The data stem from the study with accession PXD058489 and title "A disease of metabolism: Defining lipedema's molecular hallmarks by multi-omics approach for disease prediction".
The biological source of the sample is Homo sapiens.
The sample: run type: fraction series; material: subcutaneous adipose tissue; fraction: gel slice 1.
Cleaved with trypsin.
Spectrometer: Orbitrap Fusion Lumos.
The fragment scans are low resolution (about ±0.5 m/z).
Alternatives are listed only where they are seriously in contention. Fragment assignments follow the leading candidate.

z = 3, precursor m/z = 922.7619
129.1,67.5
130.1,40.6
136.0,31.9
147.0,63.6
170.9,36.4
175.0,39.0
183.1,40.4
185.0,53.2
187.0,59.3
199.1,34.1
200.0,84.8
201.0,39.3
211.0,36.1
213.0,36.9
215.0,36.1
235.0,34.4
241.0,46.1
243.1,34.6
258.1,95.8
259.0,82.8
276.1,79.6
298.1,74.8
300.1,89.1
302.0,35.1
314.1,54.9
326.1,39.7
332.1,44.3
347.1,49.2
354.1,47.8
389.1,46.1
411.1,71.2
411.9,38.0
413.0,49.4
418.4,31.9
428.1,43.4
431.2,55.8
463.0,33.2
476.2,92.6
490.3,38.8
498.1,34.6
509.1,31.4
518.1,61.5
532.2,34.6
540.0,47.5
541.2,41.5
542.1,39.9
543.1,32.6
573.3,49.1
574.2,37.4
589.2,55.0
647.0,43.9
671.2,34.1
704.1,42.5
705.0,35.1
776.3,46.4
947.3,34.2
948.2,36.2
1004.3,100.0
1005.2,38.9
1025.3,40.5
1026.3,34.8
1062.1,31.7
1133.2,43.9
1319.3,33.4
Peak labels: 147.0 (y1 +K) | 276.1 (y2 +E) | 389.1 (y3 +I) | 476.2 (y4 +S) | 589.2 (y5 +L) | 947.3 (y9) | 1004.3 (y10 +G) | 1319.3 (y25(2+)) | 671.2 (b6) | 241.0 (b2-H2O) | 354.1 (b3-H2O) | 1005.2 (y10 isotope)
Peptide candidates: {"EELGELFAQVPSM[Oxidation]GEEGGDADLSIEK": "highly likely"}
Mods: oxidation on M13
Chemical formula: C117H184N28O47S
Error: +1.8 ppm
Bond coverage: 9 of 25
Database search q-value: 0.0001
Protein: Spectrin beta chain, erythrocytic (SPTB, P11277)
Observed mass: 2765.264 Da